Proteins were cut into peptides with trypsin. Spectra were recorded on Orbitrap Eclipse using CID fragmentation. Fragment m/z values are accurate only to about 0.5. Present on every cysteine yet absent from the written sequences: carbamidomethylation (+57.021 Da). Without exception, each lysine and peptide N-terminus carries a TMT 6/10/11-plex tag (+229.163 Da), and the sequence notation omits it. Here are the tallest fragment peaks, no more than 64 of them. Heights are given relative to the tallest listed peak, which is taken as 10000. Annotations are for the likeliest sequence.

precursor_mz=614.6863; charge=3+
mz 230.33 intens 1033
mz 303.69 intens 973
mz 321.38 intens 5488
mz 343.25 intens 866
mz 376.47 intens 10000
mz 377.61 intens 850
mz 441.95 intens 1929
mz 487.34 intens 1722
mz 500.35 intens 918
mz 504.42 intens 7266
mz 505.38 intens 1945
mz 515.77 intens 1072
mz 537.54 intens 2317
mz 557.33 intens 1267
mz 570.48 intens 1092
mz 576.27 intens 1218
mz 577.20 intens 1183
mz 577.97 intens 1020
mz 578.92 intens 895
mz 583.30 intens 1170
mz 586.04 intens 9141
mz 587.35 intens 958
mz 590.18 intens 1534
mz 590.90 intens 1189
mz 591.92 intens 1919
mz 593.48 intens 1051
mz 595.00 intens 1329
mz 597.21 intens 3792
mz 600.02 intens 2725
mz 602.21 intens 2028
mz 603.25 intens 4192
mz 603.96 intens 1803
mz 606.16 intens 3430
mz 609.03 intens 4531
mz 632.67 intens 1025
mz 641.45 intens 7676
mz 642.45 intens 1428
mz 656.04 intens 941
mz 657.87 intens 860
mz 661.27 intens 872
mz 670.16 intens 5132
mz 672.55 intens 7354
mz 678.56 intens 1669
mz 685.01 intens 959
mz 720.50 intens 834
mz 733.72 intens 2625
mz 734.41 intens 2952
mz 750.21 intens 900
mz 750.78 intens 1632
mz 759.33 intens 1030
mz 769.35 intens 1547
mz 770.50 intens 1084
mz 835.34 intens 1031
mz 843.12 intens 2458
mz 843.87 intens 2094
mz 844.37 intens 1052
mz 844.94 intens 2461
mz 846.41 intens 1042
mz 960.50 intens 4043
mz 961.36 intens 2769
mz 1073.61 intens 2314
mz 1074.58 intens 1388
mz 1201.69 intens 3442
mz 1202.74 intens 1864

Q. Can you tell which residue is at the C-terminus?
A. Lysine [K].

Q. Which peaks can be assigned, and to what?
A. 376.47 [y1], 504.42 [y2], 641.45 [y3], 321.38 [y3(2+)], 769.35 [y4], 441.95 [y5(2+)], 586.04 [y8(2+)], 750.78 [y11(2+)], 343.25 [b1], 672.55 [b4], 960.50 [b7], 1073.61 [b8], 537.54 [b8(2+)], 1201.69 [b9], 670.16 [b10(2+)], 487.34 [y2-NH3], 609.03 [precursor-H2O(3+)], 377.61 [y1 isotope], 505.38 [y2 isotope], 642.45 [y3 isotope], 961.36 [b7 isotope], 1074.58 [b8 isotope], 1202.74 [b9 isotope]

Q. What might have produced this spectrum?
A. ITLDSSNLQHQK
Chance of being right: 99%
Close rivals: none